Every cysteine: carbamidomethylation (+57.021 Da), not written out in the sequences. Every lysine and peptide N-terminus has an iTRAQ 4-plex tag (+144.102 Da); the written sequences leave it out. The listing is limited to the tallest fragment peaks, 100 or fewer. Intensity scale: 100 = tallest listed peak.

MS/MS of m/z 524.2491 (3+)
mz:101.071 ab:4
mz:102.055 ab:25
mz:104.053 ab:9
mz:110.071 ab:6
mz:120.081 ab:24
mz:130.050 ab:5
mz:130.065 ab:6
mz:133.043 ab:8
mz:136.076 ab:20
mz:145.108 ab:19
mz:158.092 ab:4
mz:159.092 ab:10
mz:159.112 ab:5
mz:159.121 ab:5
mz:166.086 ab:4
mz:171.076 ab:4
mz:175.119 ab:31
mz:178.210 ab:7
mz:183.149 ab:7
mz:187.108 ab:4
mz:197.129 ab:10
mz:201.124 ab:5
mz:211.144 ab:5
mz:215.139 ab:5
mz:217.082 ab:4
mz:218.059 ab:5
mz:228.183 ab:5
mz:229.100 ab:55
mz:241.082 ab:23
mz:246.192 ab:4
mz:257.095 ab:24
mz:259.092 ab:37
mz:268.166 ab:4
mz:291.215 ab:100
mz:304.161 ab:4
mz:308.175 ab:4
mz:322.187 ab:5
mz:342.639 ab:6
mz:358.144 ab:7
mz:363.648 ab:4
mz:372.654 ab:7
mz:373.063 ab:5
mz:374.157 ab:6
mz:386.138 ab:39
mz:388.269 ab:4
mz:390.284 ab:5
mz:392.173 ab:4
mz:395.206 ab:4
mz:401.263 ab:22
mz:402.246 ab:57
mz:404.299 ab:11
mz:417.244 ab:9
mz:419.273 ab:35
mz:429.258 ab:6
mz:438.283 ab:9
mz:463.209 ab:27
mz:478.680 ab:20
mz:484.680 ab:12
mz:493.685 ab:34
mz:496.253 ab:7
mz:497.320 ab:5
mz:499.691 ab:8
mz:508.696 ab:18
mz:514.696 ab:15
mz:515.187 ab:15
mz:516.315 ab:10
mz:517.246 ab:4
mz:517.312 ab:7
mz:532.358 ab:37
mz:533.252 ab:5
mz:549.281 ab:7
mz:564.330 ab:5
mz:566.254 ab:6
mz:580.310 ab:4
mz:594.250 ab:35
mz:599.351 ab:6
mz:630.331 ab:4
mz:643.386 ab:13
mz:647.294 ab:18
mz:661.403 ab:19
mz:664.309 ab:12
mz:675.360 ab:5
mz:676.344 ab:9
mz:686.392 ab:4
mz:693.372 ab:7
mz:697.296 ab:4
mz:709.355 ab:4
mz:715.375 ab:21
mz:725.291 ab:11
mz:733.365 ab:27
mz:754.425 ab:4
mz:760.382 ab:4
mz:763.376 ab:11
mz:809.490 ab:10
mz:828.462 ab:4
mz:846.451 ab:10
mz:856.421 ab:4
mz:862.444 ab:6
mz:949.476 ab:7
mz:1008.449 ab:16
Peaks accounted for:
* 175.12 = y1+ +R
* 304.16 = y2+ +E
* 417.24 = y3+ +I
* 516.32 = y4+ +V
* 676.34 = y5+ +C
* 733.37 = y6+ +G
* 846.45 = y7+ +L
* 392.17 = b2+ +SC
* 463.21 = b3+ +A
* 594.25 = b4+ +M
* 725.29 = b5+ +M
* 158.09 = y1-NH3+
* 566.25 = a4+
* 697.30 = a5+
* 102.06 = Imm-E
* 104.05 = Imm-M
* 133.04 = Imm-C(cam)
* 145.11 = whole tag
Sequence: SCAMMLGCVIER - high, 99%
Elemental formula: C60[13C]3H111N18[15N]O19S4; Error: -0.2 ppm; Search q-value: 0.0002; From protein: Large ribosomal subunit protein mL39 (Mrpl39, Q9JKF7); Position in protein: 142-153; Precursor neutral mass: 1569.725 Da; Order taken from the database: S1-C2

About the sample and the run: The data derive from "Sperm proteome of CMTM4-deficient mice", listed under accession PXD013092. Taxon: Mus musculus. Sample conditions: material: sperm; itraq mix: Cmtm4 knockout and wild type. Digestion: trypsin. Instrument for these spectra: Q Exactive.